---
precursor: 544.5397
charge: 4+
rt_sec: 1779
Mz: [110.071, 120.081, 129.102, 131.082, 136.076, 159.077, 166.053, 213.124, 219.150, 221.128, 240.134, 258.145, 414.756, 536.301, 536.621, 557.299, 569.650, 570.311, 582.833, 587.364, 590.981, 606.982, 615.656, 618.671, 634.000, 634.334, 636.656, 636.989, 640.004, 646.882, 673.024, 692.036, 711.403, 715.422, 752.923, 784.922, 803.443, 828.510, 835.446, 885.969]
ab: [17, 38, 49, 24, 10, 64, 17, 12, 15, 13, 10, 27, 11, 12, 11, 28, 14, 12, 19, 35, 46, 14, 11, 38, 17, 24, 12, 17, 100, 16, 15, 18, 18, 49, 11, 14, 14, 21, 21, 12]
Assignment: TGVFTTM[Oxidation]EKAGAHLQGGAKRV 99%
Mods: oxidation on M7
Formula: C93H155N29O29S
Calculated mass: 2174.1266 Da
Matched intensity: 68%
Source protein: Glyceraldehyde-3-phosphate dehydrogenase (GAPDH, P04406)
Species: Homo sapiens
Observed mass: 2174.130 Da
Residues whose order the peaks leave open: A10-H13, G16-V21
Peak assignments: 110.07 = immonium H, 120.08 = immonium F, 131.08 = a2, 159.08 = b2, 240.13 = b3-H2O, 258.15 = b3, 414.76 = y8++, 557.30 = y16+++, 582.83 = y12++, 587.36 = y6, 590.98 = y17+++, 640.00 = y18+++, 646.88 = y13++, 673.02 = y19+++, 692.04 = y20+++, 711.40 = y14++, 715.42 = y7, 752.92 = y15-CH4SO++, 784.92 = y15++, 803.44 = y16-CH4SO++, 828.51 = y8, 835.45 = y16++, 885.97 = y17++

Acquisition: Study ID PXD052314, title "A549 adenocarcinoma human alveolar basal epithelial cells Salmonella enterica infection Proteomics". Species in the dataset: Escherichia coli and Homo sapiens. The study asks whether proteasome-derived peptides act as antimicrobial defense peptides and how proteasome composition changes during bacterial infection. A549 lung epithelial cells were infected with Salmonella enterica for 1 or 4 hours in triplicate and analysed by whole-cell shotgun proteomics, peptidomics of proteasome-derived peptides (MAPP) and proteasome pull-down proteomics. Sample conditions: strain: A549; material: cells. Protease treatment was omitted before the peptides were measured. Acquisition: HCD on Orbitrap Exploris 480.